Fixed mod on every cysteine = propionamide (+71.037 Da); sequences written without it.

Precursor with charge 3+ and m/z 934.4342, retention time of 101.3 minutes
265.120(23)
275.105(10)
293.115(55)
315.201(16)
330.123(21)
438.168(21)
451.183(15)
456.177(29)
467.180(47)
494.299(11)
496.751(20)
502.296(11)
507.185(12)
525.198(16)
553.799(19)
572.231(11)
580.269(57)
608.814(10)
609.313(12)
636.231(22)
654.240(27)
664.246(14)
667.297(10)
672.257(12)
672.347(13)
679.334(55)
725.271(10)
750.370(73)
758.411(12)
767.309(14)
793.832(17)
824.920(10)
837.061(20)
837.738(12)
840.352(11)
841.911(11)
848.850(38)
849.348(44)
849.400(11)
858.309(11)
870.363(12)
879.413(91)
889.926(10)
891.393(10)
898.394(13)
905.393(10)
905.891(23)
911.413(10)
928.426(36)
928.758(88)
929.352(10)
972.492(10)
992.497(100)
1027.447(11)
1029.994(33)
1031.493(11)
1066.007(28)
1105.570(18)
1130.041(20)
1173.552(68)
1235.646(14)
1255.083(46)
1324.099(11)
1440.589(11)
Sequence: EYYSEADASHCIQQILEAVLHCH
Reliability: 0.99
Modifications: only the fixed ones | Monoisotopic mass: 2800.2585 Da | Backbone bonds with an ion: 18 of 22 | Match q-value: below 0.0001 | Neutral mass: 2800.281 Da | Stretches of unproven order: E1-Y2, S9-H10, C22-H23
Assigned peaks: 330.12 [y2] | 467.18 [y3] | 580.27 [y4] | 679.33 [y5] | 750.37 [y6] | 879.41 [y7] | 992.50 [y8] | 496.75 [y8++] | 1105.57 [y9] | 824.92 [y13++] | 972.49 [y16++] | 1029.99 [y17++] | 1130.04 [y19++] | 1173.55 [y20++] | 1255.08 [y21++] | 837.06 [y21+++] | 293.12 [b2] | 456.18 [b3] | 672.26 [b5] | 858.31 [b7] | 929.35 [b8] | 664.25 [b11++] | 1440.59 [b12] | 848.85 [b14++] | 905.39 [b15++] | 608.81 [y10-NH3++] | 672.35 [y11-H2O++] | 275.11 [b2-H2O] | 438.17 [b3-H2O] | 525.20 [b4-H2O] | 654.24 [b5-H2O] | 725.27 [b6-H2O] | 265.12 [a2] | 928.43 [prec-H2O+++] | 928.76 [prec-NH3+++] | 451.18 [internal-YSEA] | 609.31 [y10-NH3++ isotope] | 849.35 [b14++ isotope]

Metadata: Derived from Homo sapiens. The sample: material: cerebral cortex; clinical group: chronic traumatic encephalopathy; extract: sarkosyl-insoluble fraction. Peptides were generated by digestion with trypsin. Instrument for these spectra: timsTOF Pro.